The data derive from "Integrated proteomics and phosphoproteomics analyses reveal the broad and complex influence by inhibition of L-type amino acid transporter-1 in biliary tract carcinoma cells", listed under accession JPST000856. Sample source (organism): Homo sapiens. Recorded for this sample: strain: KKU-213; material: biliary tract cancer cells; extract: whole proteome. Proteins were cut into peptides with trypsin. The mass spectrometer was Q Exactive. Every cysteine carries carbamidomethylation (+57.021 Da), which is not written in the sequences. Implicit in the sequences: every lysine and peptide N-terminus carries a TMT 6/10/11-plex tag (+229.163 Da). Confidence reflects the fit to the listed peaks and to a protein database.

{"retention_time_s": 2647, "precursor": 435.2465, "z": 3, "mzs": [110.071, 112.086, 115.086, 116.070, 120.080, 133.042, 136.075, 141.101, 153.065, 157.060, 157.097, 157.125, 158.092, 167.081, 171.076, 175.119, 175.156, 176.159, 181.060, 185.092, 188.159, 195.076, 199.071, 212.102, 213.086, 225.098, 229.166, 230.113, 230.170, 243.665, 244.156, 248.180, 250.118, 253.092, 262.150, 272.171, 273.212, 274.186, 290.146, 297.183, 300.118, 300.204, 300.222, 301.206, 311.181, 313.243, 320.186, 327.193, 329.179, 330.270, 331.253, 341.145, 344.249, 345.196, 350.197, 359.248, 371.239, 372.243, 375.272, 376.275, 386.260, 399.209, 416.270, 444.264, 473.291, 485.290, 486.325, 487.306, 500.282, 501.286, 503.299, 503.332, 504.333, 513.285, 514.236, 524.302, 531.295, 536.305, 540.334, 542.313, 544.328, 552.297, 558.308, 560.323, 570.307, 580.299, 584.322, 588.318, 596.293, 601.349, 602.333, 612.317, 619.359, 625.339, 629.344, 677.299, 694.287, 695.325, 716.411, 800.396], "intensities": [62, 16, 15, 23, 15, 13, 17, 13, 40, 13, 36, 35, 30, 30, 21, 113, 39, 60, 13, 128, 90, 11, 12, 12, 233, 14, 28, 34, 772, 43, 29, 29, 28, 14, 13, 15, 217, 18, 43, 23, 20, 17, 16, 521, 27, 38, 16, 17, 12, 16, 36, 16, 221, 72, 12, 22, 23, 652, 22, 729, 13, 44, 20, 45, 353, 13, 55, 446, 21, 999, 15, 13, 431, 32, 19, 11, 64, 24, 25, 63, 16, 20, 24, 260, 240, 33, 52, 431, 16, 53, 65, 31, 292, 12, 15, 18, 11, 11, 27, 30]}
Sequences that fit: {"AAESPDQK": "confident, 99%"}
Chemical formula: C50[13C]8H96N12[15N]2O19 | Calculated monoisotopic mass: 1302.7185 Da | Share of listed intensity explained: 79% | Cleavages seen: 7 of 7 | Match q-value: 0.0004 | Species: Homo sapiens | Observed mass: 1302.718 Da | Stretches of unproven order: none
Interpreted peaks: 157.097: int SP-CO, 167.081: int SP-H2O, 185.092: int SP, 213.086: int PD, 230.170: cleaved tag, 244.156: y2-NH3^2+, 273.212: a1, 300.118: int SPD, 301.206: b1, 341.145: int PDQ, 344.249: a2, 350.197: y4-NH3^2+, 359.248: y1-NH3, 372.243: b2, 376.275: y1, 473.291: a3, 486.325: y2-H2O, 487.306: y2-NH3, 501.286: b3, 504.333: y2, 560.323: a4, 570.307: b4-H2O, 588.318: b4, 601.349: y3-H2O, 602.333: y3-NH3, 619.359: y3, 716.411: y4, 800.396: b6